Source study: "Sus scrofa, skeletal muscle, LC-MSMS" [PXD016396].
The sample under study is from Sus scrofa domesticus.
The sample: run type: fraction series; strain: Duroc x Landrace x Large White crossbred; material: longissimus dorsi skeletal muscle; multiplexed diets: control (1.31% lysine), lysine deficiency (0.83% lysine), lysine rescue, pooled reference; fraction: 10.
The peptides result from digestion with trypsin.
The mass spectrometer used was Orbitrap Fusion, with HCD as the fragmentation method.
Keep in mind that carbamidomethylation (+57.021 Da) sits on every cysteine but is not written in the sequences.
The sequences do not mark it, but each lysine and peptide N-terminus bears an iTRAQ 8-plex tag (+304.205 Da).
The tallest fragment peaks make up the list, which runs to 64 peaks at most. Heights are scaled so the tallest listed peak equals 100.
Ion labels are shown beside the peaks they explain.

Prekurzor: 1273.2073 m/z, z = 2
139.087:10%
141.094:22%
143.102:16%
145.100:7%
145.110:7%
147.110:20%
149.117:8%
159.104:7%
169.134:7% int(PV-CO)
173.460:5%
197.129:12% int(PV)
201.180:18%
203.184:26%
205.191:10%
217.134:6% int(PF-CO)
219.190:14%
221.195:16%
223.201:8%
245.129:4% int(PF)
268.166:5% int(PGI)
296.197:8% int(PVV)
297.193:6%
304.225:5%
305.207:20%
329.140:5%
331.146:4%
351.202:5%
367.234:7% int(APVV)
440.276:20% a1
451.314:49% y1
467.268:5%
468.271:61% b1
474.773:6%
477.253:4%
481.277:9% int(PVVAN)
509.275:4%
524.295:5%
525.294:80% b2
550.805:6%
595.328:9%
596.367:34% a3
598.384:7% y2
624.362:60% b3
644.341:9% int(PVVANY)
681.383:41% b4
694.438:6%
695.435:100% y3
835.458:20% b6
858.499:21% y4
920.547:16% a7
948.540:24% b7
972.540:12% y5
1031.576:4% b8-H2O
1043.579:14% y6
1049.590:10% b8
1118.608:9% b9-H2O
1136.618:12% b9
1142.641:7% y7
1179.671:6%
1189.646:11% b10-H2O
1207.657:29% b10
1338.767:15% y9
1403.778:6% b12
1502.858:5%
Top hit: YGVGPGITSAPVVANYPFK
Est. probability: 99%
Runners-up: none
Modified residues: only the fixed ones | Elemental formula: C106[13C]14H185N27[15N]2O31 | Error: -7.9 ppm | Explained intensity: 71% | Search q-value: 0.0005 | Order taken from the database: P5-G6, P11-V12